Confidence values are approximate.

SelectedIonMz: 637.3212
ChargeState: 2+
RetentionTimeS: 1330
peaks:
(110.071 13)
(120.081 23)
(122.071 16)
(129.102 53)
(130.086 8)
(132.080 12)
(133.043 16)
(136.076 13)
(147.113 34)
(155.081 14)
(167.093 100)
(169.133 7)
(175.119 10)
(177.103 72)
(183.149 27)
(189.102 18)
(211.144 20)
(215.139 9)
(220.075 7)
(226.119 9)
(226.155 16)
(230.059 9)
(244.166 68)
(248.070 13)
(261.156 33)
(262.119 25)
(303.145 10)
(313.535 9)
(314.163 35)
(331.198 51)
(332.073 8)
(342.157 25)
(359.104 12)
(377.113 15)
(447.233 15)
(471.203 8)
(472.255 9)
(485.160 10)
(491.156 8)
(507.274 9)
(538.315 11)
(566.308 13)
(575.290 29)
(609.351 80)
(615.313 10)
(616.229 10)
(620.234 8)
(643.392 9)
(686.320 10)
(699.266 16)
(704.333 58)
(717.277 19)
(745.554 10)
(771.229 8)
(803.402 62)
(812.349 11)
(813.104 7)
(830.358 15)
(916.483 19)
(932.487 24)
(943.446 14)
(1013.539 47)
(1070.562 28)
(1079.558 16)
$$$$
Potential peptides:
- [+57.0215]-HFC[+57.0215]GGTLISPK [45%]
- H[+57.0215]FC[+57.0215]GGTLISPK [45%]
Measured neutral mass: 1272.628 Da
Annotation (first sequence):
ion	m/z
a1	167.093
y2	244.166
y1-H2O	129.102
y3	331.198
a2	314.163
y1	147.113
b2	342.157
y9	932.487
imm. F	120.081
b6	717.277
imm. C(cam)	133.043
y10	1079.558
y2-H2O	226.155
b6-H2O	699.266
b7	830.358
b8	943.446
imm. H	110.071
b7-H2O	812.349
b5	616.229
y1-NH3	130.086

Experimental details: Digestion: trypsin. Instrument used: Q Exactive.